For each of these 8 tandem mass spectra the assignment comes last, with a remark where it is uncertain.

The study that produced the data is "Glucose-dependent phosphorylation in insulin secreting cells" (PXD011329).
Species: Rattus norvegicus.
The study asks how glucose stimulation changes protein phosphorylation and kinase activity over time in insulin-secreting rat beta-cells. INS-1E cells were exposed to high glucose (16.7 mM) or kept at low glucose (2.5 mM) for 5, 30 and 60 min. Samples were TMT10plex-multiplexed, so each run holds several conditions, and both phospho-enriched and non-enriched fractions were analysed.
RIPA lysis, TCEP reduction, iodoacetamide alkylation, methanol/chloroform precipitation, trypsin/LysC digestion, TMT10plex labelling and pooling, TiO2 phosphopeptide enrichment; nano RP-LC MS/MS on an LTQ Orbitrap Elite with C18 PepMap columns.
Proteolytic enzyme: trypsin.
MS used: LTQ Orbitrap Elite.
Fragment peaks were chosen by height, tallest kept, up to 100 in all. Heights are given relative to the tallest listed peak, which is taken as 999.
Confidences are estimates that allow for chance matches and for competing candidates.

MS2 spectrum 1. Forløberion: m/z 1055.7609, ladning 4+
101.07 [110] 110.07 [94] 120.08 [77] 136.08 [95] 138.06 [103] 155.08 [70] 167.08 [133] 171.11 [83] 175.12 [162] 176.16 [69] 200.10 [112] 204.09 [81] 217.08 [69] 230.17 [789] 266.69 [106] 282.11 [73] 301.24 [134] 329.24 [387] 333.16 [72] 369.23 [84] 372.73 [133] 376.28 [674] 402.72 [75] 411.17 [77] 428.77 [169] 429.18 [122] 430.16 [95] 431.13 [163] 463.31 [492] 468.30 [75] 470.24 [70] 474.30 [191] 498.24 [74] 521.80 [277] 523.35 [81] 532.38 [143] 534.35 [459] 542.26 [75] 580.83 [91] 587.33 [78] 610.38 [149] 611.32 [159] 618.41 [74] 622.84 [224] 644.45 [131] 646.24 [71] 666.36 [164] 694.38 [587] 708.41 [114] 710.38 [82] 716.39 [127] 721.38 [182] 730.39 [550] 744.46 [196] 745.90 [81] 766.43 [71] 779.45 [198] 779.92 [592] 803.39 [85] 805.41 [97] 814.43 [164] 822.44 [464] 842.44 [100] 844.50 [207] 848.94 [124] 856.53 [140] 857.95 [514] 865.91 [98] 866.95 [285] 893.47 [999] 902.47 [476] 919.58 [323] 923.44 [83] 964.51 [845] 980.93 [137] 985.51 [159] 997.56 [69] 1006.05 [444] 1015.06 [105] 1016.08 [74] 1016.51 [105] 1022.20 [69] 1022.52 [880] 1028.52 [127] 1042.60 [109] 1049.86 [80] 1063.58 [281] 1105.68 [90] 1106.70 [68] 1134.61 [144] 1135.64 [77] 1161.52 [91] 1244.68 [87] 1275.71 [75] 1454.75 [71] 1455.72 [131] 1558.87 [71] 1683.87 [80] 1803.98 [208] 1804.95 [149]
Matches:
- [TMT6plex]-GK[TMT6plex]PDADMASQVSSAPS[Phospho]PSFLSEDDQAVAAQC[Carbamidomethyl]ASK[TMT6plex] | highly likely
- [TMT6plex]-GK[TMT6plex]PDADMASQVS[Phospho]SAPSPSFLSEDDQAVAAQC[Carbamidomethyl]ASK[TMT6plex] | less likely
The peaks do not settle the modification site.
Observed mass: 4219.014 Da
Assignments (first sequence):
376.28 → y1
463.31 → y2
534.35 → y3
694.38 → y4
822.44 → y5
893.47 → y6
964.51 → y7
1063.58 → y8
1134.61 → y9
644.45 → b2
856.53 → b4
428.77 → b4++
1042.60 → b6
521.80 → b6++
587.33 → b7++
1244.68 → b8
622.84 → b8++
666.36 → b9++
730.39 → b10++
779.92 → b11++
866.95 → b13++
902.47 → b14++
805.41 → y5-NH3
402.72 → y5-H2O++
721.38 → b10-H2O++
814.43 → b12-H2O++
857.95 → b13-H2O++
985.51 → b16-H3PO4++
171.11 → int AV
200.10 → int QA
217.08 → int SE
430.16 → int DDQA
101.07 → imm(Q)
120.08 → imm(F)
230.17 → whole tag

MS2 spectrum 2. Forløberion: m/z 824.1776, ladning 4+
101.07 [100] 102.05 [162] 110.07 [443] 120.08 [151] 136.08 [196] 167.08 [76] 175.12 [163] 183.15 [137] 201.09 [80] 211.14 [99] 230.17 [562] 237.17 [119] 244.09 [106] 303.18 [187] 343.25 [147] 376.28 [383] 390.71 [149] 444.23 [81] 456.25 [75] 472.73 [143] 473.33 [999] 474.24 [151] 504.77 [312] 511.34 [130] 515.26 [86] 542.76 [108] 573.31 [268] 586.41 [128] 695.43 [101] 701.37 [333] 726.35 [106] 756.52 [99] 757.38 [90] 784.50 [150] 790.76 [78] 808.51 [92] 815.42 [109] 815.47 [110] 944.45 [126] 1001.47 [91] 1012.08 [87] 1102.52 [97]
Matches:
- [TMT6plex]-DEVQNEGTAAEADS[Phospho]PLK[TMT6plex]EDGLLPK[TMT6plex] | highly likely
Protein: Cell cycle and apoptosis regulator 2 (Ccar2, F1LM55)
Observed mass: 3292.681 Da
Assignments:
376.28 → y1
473.33 → y2
237.17 → y2++
586.41 → y3
756.52 → y5
784.50 → y10++
474.24 → b2
573.31 → b3
701.37 → b4
815.42 → b5
944.45 → b6
1001.47 → b7
1102.52 → b8
1012.08 → y15-H3PO4++
183.15 → int PL-CO
201.09 → int AE
211.14 → int PL
244.09 → int NE
101.07 → imm(Q)
102.05 → imm(E)
230.17 → whole tag

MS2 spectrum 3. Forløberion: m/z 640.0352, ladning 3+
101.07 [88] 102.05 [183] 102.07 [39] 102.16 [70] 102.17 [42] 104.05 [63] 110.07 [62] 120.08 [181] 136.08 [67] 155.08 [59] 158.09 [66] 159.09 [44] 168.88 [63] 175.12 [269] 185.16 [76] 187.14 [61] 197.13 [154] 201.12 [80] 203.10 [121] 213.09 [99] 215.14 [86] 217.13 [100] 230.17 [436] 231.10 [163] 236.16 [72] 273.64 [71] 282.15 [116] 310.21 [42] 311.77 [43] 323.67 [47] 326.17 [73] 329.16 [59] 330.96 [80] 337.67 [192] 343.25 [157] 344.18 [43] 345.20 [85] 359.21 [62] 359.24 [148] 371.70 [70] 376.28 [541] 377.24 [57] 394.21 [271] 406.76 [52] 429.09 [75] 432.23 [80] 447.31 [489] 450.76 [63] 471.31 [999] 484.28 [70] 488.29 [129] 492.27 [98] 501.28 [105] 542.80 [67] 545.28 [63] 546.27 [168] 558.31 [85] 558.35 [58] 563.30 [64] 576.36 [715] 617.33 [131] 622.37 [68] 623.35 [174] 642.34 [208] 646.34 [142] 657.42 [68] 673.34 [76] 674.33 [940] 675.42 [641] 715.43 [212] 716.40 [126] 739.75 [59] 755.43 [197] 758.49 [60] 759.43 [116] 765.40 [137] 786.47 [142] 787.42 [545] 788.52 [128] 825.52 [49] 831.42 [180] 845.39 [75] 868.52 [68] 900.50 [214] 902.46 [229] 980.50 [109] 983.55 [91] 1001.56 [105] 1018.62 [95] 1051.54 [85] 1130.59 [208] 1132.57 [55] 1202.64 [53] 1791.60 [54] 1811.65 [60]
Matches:
- [TMT6plex]-SDNQILTEIVEAK[TMT6plex] | almost certain
Observed mass: 1917.084 Da
Assignments:
376.28 → y1
447.31 → y2
576.36 → y3
675.42 → y4
432.23 → b2
546.27 → b3
674.33 → b4
787.42 → b5
900.50 → b6
1130.59 → b8
558.35 → y3-H2O
657.42 → y4-H2O
646.34 → a4
326.17 → int LTE-H2O
344.18 → int LTE
101.07 → imm(Q)
102.05 → imm(E)
230.17 → whole tag

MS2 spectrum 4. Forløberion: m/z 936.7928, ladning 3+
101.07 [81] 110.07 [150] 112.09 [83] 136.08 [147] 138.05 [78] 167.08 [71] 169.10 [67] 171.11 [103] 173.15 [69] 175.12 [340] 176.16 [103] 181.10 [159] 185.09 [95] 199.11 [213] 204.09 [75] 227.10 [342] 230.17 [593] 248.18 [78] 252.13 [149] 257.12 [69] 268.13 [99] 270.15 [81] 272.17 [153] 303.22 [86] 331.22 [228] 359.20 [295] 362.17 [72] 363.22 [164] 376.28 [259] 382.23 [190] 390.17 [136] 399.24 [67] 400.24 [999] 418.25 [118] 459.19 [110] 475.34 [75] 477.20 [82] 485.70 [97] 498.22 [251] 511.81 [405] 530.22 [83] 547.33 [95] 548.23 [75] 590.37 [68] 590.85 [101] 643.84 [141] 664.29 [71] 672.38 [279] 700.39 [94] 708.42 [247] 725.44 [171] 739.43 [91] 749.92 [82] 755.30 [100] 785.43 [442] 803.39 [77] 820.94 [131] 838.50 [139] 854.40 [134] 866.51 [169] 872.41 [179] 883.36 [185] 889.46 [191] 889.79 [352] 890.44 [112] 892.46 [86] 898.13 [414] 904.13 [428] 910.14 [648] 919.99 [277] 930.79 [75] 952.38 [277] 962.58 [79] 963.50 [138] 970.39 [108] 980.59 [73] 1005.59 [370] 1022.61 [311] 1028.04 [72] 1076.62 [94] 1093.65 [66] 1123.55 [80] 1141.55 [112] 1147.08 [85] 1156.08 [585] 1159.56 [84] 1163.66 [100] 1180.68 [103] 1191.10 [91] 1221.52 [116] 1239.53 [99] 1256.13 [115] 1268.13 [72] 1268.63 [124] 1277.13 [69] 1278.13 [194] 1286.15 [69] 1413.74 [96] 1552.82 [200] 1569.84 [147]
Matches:
- [TMT6plex]-TS[Phospho]PC[Carbamidomethyl]QSPTAPEYSAPSLPIRPSR | almost certain
Protein: Synaptojanin-1 (Synj1, Q62910)
Observed mass: 2807.357 Da
Assignments:
175.12 → y1
359.20 → y3
725.44 → y6
363.22 → y6++
1022.61 → y9
511.81 → y9++
1093.65 → y10
547.33 → y10++
1180.68 → y11
590.85 → y11++
672.38 → y12++
1569.84 → y14
785.43 → y14++
820.94 → y15++
919.99 → y17++
963.50 → y18++
1156.08 → y21++
331.22 → b1
498.22 → b2
755.30 → b4
883.36 → b5
970.39 → b6
1239.53 → b9
708.42 → y6-NH3
1005.59 → y9-NH3
1076.62 → y10-NH3
1163.66 → y11-NH3
1552.82 → y14-NH3
1147.08 → y21-H2O++
400.24 → b2-H3PO4
872.41 → b6-H3PO4
952.38 → b6-H2O
1141.55 → b9-H3PO4
1221.52 → b9-H2O
1268.63 → b22-H3PO4++
303.22 → a1
904.13 → precursor-H3PO4+++
930.79 → precursor-H2O+++
167.08 → int SP-H2O
169.10 → int AP
171.11 → int PT-CO
181.10 → int PT-H2O
185.09 → int SP
199.11 → int PT
227.10 → int PE
252.13 → int PTA-H2O
270.15 → int PTA
390.17 → int PEY
477.20 → int PEYS
548.23 → int PEYSA
101.07 → imm(Q)
112.09 → imm(R-NH3)
136.08 → imm(Y)
230.17 → whole tag

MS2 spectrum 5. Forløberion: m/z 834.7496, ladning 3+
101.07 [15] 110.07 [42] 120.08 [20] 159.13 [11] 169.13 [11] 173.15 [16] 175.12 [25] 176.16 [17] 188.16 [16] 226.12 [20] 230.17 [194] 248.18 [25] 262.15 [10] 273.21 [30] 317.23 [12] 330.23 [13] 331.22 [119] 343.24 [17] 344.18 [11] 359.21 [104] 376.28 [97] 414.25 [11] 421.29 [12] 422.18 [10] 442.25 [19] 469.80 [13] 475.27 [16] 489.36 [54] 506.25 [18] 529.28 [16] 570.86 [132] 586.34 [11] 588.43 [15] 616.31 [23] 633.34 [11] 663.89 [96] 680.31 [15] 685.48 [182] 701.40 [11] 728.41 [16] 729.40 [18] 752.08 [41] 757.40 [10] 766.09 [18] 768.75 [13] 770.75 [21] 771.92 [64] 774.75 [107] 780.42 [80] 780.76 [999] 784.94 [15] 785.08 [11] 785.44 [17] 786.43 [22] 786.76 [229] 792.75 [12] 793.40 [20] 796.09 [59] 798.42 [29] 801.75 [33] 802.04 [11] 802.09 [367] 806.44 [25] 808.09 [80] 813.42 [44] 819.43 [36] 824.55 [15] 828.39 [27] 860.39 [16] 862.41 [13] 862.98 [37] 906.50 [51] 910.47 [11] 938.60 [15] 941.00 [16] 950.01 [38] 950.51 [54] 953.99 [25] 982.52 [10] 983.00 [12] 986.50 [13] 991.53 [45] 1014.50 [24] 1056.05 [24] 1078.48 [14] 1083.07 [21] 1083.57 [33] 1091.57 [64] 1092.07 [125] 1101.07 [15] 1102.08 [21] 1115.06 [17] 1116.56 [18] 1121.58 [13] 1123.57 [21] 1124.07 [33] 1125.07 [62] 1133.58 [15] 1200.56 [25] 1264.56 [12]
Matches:
- [TMT6plex]-EM[Oxidation]SSLS[Phospho]SEGEGQNRPVLK[TMT6plex] | highly likely
Protein: ATP-binding cassette sub-family C member 3 (Abcc3, O88563)
Observed mass: 2501.227 Da
Assignments:
376.28 → y1
489.36 → y2
588.43 → y3
685.48 → y4
343.24 → y4++
421.29 → y5++
570.86 → y8++
663.89 → y10++
728.41 → y11++
771.92 → y12++
359.21 → b1
506.25 → b2
680.31 → b4
793.40 → b5
824.55 → y5-NH3
938.60 → y6-NH3
469.80 → y6-NH3++
806.44 → y13-H3PO4++
862.98 → y14-H3PO4++
906.50 → y15-H3PO4++
950.01 → y16-H3PO4++
442.25 → b2-CH4SO
529.28 → b3-CH4SO
616.31 → b4-CH4SO
862.41 → b6-H3PO4
1264.56 → b10-H3PO4
860.39 → b14-H3PO4++
331.22 → a1
802.09 → precursor-H3PO4+++
813.42 → precursor-CH4SO+++
101.07 → imm(Q)
230.17 → whole tag
950.51 → y16-H3PO4++ isotope

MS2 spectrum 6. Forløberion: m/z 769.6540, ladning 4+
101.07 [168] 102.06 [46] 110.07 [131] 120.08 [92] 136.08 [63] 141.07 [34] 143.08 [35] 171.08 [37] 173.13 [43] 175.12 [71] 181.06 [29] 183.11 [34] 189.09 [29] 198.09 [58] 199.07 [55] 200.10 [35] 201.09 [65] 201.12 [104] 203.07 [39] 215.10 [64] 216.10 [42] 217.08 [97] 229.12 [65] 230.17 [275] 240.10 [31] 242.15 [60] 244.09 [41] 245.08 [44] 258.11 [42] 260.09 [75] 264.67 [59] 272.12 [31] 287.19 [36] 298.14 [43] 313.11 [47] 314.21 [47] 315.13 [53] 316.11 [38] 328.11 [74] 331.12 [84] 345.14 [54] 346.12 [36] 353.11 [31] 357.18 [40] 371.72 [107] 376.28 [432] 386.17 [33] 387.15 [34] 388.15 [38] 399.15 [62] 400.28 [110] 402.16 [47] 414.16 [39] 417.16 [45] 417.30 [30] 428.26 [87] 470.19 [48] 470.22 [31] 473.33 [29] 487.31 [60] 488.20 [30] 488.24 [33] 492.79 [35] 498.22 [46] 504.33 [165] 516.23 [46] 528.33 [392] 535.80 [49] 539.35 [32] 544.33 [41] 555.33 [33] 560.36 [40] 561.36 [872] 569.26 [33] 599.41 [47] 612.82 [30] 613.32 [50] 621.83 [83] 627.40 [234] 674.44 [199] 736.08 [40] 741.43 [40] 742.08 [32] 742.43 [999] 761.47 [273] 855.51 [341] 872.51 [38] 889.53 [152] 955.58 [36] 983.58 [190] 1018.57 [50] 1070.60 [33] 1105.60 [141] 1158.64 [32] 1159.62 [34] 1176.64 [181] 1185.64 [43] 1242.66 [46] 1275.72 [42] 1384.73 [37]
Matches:
- [TMT6plex]-GLQVDLQSDGAAAEDTVASEQSLGQK[TMT6plex] | almost certain
Observed mass: 3074.587 Da
Assignments:
376.28 → y1
504.33 → y2
561.36 → y3
674.44 → y4
761.47 → y5
889.53 → y6
1018.57 → y7
1105.60 → y8
1176.64 → y9
1275.72 → y10
287.19 → b1
400.28 → b2
528.33 → b3
627.40 → b4
742.43 → b5
855.51 → b6
983.58 → b7
1070.60 → b8
1185.64 → b9
1242.66 → b10
1384.73 → b12
487.31 → y2-NH3
544.33 → y3-NH3
872.51 → y6-NH3
1158.64 → y9-H2O
1159.62 → y9-NH3
599.41 → a4
955.58 → a7
143.08 → int AA
173.13 → int TV-CO
183.11 → int TV-H2O
189.09 → int DT-CO
198.09 → int QS-H2O
199.07 → int DT-H2O
200.10 → int GAA
201.09 → int AE
201.12 → int TV
203.07 → int SD
215.10 → int VD
216.10 → int QS
217.08 → int DT
229.12 → int DL
240.10 → int EQ-H2O
242.15 → int LQ
244.09 → int DGA
245.08 → int ED
258.11 → int EQ
260.09 → int SDG
272.12 → int AAE
313.11 → int QSD-H2O
315.13 → int DGAA
316.11 → int AED
328.11 → int EDT-H2O
331.12 → int QSD
345.14 → int SEQ
346.12 → int EDT
357.18 → int DLQ
387.15 → int AAED
388.15 → int QSDG
417.16 → int AEDT
101.07 → imm(Q)
102.06 → imm(E)
230.17 → whole tag

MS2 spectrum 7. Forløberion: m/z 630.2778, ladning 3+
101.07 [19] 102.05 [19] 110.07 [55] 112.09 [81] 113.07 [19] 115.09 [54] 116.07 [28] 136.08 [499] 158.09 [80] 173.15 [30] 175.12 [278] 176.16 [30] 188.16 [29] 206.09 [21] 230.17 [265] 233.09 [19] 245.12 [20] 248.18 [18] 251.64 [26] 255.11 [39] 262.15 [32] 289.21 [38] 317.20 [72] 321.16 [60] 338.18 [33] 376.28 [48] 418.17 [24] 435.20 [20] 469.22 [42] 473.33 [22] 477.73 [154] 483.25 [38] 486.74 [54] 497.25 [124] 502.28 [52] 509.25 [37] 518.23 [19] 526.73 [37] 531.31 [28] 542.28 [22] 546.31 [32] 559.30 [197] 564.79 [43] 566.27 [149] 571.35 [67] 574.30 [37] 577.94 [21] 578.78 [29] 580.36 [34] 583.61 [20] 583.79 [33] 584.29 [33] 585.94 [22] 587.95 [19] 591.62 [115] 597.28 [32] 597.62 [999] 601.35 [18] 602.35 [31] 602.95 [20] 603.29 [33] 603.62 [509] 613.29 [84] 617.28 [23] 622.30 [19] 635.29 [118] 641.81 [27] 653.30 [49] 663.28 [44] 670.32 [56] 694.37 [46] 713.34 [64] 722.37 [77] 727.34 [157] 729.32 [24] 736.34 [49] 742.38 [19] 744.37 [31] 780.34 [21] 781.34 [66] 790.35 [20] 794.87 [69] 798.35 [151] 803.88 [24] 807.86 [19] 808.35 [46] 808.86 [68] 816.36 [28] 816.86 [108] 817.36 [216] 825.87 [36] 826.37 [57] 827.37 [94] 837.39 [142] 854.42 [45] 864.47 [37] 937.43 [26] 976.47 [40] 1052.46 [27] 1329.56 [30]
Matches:
- [TMT6plex]-SQGGYDRYS[Phospho]GGNYR | almost certain
Protein: RNA-binding protein 3 (Rbm3, Q925G0)
Observed mass: 1887.812 Da
Assignments:
175.12 → y1
338.18 → y2
509.25 → y4
566.27 → y5
317.20 → b1
502.28 → b3
559.30 → b4
722.37 → b5
837.39 → b6
497.25 → b7++
578.78 → b8++
158.09 → y1-NH3
321.16 → y2-NH3
435.20 → y3-NH3
635.29 → y6-H3PO4
798.35 → y7-H3PO4
477.73 → y8-H3PO4++
542.28 → b4-NH3
976.47 → b7-NH3
613.29 → b9-H3PO4++
641.81 → b10-H3PO4++
670.32 → b11-H3PO4++
727.34 → b12-H3PO4++
289.21 → a1
531.31 → a4
694.37 → a5
597.62 → precursor-H3PO4+++
101.07 → imm(Q)
112.09 → imm(R-NH3)
136.08 → imm(Y)
230.17 → whole tag

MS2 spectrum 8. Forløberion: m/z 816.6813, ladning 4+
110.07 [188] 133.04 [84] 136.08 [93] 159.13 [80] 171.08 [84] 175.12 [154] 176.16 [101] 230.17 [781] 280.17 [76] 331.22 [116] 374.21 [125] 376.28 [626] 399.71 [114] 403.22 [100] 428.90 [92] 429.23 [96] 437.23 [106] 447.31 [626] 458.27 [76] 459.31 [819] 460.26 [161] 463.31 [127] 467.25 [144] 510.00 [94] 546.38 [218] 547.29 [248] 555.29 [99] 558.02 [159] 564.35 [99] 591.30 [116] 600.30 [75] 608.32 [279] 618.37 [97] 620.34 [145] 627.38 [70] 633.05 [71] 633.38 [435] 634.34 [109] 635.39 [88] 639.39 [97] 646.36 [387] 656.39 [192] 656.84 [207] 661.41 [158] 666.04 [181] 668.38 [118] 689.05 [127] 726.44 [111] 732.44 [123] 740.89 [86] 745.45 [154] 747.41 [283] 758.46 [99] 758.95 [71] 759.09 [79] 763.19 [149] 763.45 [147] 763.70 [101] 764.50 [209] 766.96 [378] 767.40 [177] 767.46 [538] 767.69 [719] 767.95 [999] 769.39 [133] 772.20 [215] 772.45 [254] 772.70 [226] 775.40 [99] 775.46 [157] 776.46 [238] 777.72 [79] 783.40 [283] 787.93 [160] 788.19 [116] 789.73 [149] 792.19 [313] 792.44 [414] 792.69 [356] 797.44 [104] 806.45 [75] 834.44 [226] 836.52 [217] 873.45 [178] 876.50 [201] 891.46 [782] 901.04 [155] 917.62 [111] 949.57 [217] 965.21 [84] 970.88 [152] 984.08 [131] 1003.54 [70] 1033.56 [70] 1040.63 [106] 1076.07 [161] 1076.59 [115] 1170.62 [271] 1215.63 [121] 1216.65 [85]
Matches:
- [TMT6plex]-TESVTSGPLS[Phospho]PEGSPSK[TMT6plex]S[Phospho]PSK[TMT6plex]K[TMT6plex] | more likely than not
- [TMT6plex]-TESVTSGPLS[Phospho]PEGSPS[Phospho]K[TMT6plex]SPSK[TMT6plex]K[TMT6plex] | less likely
- [TMT6plex]-TESVTSGPLS[Phospho]PEGS[Phospho]PSK[TMT6plex]SPSK[TMT6plex]K[TMT6plex] | less likely
The peaks do not settle the modification site.
Protein: Beta-adducin (Add2, Q05764)
Observed mass: 3262.696 Da
Assignments (first sequence):
376.28 → y1
917.62 → y4
459.31 → y4++
666.04 → y12+++
1215.63 → y16++
873.45 → y18+++
331.22 → b1
460.26 → b2
547.29 → b3
646.36 → b4
747.41 → b5
834.44 → b6
891.46 → b7
764.50 → y8-H3PO4++
836.52 → y10-H3PO4++
876.50 → y10-H2O++
901.04 → y11-H3PO4++
949.57 → y12-H3PO4++
1170.62 → b10-H3PO4
618.37 → a4
806.45 → a6
792.19 → precursor-H3PO4++++
230.17 → whole tag
792.44 → precursor-H3PO4++++ isotope
792.69 → precursor-H3PO4++++ 2nd isotope